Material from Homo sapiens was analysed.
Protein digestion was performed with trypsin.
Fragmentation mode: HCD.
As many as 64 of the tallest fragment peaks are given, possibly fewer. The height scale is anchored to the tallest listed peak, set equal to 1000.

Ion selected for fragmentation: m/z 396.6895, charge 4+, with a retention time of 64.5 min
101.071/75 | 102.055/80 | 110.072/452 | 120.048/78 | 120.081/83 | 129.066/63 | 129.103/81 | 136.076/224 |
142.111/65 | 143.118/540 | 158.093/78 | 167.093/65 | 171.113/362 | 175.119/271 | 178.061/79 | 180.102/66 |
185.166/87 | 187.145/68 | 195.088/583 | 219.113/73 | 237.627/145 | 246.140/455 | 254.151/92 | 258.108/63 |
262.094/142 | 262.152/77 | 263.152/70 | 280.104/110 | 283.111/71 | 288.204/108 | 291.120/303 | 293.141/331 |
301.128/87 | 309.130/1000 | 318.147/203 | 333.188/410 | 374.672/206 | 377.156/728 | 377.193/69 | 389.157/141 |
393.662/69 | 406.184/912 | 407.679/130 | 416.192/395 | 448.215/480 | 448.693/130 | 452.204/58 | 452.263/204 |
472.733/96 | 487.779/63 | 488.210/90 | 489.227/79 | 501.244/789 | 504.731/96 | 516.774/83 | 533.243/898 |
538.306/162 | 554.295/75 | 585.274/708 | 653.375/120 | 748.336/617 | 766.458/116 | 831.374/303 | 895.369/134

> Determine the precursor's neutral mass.
Result 1582.729 Da; calc: (m/z − 1.00728) × 4.

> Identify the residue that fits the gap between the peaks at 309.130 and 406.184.
A difference of 97.054 is observed; it matches proline (P), residue mass 97.053.

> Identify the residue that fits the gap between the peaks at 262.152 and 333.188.
The gap comes to 71.036. The residue that fits is alanine (A), residue mass 71.037.

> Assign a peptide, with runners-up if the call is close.
GHNPLGLM[+15.9949]YHDASR (99%)

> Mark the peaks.
110.072 = Imm-H, 136.076 = Imm-Y, 143.118 = LG-CO internal, 158.093 = y1-NH3, 167.093 = a2, 171.113 = LG internal, 175.119 = y1, 195.088 = b2, 262.152 = y2, 291.120 = b3-H2O, 293.141 = y5++, 301.128 = YH internal, 309.130 = b3, 318.147 = GLM[+15.9949] internal, 333.188 = y3, 374.672 = y6++, 389.157 = b4-NH3, 406.184 = b4, 448.215 = y4, 472.733 = y8-CH4SO++, 501.244 = y9-CH4SO++, 504.731 = y8++, 533.243 = y9++, 585.274 = y5, 748.336 = y6, 831.374 = y7-CH4SO, 895.369 = y7

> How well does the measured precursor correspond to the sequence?
By calculation the m/z is 396.6900, which means an error of -1.4 ppm.

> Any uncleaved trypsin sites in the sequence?
No site was missed.

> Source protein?
Thymidine kinase 2, mitochondrial (TK2, O00142), residues 91 to 104.

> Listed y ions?
y1, y2, y3, y4, y5, y6, y7, y8 and y9.